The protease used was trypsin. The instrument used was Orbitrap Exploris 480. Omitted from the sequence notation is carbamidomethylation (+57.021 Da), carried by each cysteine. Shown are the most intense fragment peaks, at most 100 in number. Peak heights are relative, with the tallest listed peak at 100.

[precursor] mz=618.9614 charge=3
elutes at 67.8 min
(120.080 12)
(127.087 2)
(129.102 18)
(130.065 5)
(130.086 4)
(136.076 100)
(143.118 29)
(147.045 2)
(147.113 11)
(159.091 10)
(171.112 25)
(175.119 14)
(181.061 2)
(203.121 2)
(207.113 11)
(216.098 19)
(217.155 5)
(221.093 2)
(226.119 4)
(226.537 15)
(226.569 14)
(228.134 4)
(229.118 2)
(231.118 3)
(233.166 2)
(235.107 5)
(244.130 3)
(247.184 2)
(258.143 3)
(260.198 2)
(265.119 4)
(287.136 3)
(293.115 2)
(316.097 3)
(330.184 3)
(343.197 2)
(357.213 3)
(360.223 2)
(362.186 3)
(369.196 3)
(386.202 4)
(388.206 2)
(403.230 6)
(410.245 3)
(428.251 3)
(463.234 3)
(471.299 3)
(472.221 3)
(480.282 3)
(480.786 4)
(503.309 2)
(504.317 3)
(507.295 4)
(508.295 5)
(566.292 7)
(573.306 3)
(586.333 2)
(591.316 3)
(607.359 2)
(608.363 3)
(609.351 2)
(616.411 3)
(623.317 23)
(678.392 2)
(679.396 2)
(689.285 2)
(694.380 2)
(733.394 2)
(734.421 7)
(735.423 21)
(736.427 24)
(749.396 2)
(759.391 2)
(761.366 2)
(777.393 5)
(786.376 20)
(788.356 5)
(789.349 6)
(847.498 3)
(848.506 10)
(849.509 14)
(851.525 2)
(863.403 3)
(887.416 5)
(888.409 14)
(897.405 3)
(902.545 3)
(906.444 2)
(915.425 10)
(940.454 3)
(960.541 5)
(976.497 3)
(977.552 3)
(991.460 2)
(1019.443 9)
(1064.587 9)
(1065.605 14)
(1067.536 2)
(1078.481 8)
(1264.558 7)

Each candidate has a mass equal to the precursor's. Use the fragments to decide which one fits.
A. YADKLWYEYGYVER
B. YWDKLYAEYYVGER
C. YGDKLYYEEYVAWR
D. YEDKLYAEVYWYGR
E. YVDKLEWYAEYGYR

Selected: A, YADKLWYEYGYVER. b and y ions matched to peaks: 12 for A, 5 for B, 3 for C, 2 for D and 1 for E.

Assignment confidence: confident, 99%
Explained peaks: y1 (175.119), y3 (403.230), y4 (566.292), y5 (623.317), y6 (786.376), y7 (915.425), y8 (1078.481), y9 (1264.558), b2 (235.107), b5 (591.316), b6 (777.393), b7 (940.454), y2-NH3 (287.136), y3-NH3 (386.202), y7-H2O (897.405), b5-H2O (573.306), a2 (207.113), a6 (749.396), DKL internal (357.213), ADKL internal (428.251), LWY internal (463.234), imm(Y) (136.076), imm(W) (159.091)